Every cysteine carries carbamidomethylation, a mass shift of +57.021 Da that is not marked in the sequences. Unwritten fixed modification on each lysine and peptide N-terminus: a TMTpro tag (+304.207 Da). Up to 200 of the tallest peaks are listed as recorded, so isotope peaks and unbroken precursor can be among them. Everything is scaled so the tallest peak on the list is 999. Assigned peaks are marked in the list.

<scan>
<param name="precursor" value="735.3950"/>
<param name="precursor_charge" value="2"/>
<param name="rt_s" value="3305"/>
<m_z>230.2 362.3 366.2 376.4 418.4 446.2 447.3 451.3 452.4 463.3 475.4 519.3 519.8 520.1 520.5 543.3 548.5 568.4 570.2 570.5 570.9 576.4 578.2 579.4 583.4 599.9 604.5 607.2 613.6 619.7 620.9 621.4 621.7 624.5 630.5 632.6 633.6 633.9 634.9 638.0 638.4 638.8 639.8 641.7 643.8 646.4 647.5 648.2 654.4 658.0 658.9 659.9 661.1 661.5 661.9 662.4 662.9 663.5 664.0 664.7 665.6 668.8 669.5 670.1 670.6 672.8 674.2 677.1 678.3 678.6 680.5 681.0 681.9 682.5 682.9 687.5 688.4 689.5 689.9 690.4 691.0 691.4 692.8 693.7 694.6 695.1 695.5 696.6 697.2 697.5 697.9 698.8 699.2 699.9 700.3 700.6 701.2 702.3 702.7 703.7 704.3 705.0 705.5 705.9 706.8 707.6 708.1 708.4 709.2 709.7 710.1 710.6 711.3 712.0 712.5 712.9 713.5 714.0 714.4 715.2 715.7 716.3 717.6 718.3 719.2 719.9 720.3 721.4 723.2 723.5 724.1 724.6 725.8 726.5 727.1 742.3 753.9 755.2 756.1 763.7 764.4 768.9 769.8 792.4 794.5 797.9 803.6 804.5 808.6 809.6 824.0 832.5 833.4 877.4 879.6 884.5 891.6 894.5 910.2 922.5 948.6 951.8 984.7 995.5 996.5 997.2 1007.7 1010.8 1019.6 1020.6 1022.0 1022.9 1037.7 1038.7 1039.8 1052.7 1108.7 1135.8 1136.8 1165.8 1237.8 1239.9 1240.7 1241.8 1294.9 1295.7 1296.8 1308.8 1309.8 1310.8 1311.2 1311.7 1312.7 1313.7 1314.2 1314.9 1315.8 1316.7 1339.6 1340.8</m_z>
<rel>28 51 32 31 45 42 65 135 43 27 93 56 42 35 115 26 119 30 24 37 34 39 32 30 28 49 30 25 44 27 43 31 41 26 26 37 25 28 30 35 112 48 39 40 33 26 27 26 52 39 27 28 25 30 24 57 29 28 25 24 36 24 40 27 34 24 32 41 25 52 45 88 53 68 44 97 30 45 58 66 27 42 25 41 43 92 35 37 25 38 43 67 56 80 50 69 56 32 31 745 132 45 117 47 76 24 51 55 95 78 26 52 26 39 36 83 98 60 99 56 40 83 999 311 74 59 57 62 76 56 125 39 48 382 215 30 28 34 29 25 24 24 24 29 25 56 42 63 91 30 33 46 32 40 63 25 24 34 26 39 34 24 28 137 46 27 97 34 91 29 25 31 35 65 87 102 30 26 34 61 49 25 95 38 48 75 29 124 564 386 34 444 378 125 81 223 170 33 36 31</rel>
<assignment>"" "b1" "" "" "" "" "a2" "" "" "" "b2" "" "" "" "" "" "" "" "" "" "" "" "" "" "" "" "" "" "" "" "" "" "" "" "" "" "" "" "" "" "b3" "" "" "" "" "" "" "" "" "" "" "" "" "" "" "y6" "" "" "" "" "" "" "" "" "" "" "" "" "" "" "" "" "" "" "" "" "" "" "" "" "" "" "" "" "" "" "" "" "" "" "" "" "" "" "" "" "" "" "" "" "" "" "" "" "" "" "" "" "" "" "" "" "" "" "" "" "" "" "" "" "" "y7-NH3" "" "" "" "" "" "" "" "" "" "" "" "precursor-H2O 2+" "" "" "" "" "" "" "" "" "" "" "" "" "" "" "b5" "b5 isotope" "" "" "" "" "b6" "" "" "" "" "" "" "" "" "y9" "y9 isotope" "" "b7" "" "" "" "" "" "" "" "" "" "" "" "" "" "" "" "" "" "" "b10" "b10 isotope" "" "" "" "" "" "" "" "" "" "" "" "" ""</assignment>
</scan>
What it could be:
1) GLYVAAQGACR (0.90)
Mods: only the fixed ones
Formula: C57[13C]7H105N17[15N]2O18S
Error: -1.8 ppm
Intensity explained: 10%
Bond coverage: 7 of 10
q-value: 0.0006
Protein: Agrin (AGRN, O00468)
Position in protein: 741-751
Taxon: Homo sapiens
Measured neutral mass: 1468.775 Da

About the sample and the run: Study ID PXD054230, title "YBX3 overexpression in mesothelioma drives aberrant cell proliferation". Organism(s): Homo sapiens. Sample details: material: cultured cells; extract: OOPS interface (RNA-bound proteins); mixed conditions: mesothelioma patient-derived cell lines 7T, 8T, 13T and healthy primary control cells. The digesting enzyme was trypsin. Acquisition: CID on Orbitrap Fusion Lumos. Fragment m/z values are accurate only to about 0.5.